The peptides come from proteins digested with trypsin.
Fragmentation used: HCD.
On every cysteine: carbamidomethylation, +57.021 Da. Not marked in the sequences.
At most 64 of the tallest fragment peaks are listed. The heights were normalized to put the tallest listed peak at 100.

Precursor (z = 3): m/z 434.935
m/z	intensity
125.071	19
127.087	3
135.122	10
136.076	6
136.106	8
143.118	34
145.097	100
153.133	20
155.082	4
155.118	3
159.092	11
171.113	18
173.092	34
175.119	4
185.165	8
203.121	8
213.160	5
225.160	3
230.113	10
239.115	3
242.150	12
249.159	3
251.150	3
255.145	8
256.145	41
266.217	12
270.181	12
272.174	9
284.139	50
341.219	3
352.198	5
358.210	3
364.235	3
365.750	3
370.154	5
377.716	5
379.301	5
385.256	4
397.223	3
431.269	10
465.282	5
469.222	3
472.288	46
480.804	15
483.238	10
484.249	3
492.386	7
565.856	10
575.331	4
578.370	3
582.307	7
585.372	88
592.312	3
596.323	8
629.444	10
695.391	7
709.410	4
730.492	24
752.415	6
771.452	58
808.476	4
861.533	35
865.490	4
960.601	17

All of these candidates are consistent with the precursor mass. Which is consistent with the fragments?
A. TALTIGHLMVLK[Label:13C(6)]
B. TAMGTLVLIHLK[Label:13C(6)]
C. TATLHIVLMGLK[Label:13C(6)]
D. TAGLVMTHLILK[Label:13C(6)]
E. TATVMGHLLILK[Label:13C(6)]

Option D.

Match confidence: 99%
Interpreted peaks: y1-18 at 135.122, y1-17 at 136.106, int GL-28 at 143.118, a2 at 145.097, y1 at 153.133, b2-18 at 155.082, int GL at 171.113, b2 at 173.092, int LV-28 at 185.165, int LV at 213.160, b3 at 230.113, int TH at 239.115, int AGL at 242.150, int HL at 251.150, y2 at 266.217, int GLV at 270.181, int AGLV at 341.219, int THL at 352.198, int HLI at 364.235, y6^2+ at 365.750, int MTH at 370.154, y3 at 379.301, y7^2+ at 431.269, int THLI at 465.282, int VMTH at 469.222, y8-17^2+ at 472.288, y8^2+ at 480.804, int MTHL at 483.238, int MTHL 13C at 484.249, y4 at 492.386, y10^2+ at 565.856, y5 at 629.444, y6 at 730.492, y7 at 861.533, y8 at 960.601